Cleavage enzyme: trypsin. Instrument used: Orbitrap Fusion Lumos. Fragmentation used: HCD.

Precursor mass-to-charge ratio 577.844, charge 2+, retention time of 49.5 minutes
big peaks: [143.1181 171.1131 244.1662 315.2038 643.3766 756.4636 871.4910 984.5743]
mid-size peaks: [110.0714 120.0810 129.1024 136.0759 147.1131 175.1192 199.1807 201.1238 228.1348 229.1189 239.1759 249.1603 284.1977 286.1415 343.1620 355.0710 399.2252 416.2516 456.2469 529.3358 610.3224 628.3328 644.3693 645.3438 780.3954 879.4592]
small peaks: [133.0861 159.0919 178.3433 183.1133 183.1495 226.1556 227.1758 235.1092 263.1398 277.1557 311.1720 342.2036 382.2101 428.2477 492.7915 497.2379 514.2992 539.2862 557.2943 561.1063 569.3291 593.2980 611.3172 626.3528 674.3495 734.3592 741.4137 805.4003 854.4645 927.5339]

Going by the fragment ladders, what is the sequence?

The precursor, m/z 577.844 with charge state 2+, has neutral mass 1153.673 Da.

y ions in order from the C-terminus, measured from water plus a proton (19.018):
y1 147.1131: +128.0953 = K
y2 244.1662: +97.0531 = P
y3 315.2038: +71.0376 = A
y4 416.2516: +101.0478 = T
y5 529.3358: +113.0842 = L/I
y6 643.3766: +114.0408 = N
y7 756.4636: +113.0870 = L/I
y8 871.4910: +115.0274 = D
y9 984.5743: +113.0833 = L/I
Gap between the last y ion and the whole peptide (MH+): 170.11 = perhaps A + V, or G + L/I (order unknown)

b ladder from the N-terminus, baseline proton = 1.007:
b2 171.1131: +170.1058 = perhaps A + V, or G + L/I (order unknown)
b3 284.1977: +113.0846 = L/I
b4 399.2252: +115.0275 = D
b6 626.3528: +227.1276 = perhaps A + R, or L/I + N, or Q + V (order unknown)

The steps fix [gap 170.1058]LDLNLTAPK, where a mass stands for residues that they leave open. L is written for L/I.

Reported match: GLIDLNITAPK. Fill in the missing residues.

170.1058 Da is GL, whose residues add up to 170.106.
Whole peptide: calculated 1153.671 Da, measured 1153.673.

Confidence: high, 99%
Peak identities:
- 129.10: y1-18
- 143.12: a2
- 147.11: y1
- 171.11: b2
- 199.18: LI-28 internal
- 201.12: ID-28 internal
- 226.16: y2-18
- 227.18: LI internal
- 228.13: LN internal
- 229.12: ID internal
- 244.17: y2
- 284.20: b3
- 315.20: y3
- 342.20: LID internal
- 343.16: DLN internal
- 399.23: b4
- 416.25: y4
- 456.25: IDLN internal
- 492.79: y9(2+)
- 529.34: y5
- 569.33: precursor-17(2+)
- 626.35: b6
- 643.38: y6
- 756.46: y7
- 854.46: y8-17
- 871.49: y8
- 984.57: y9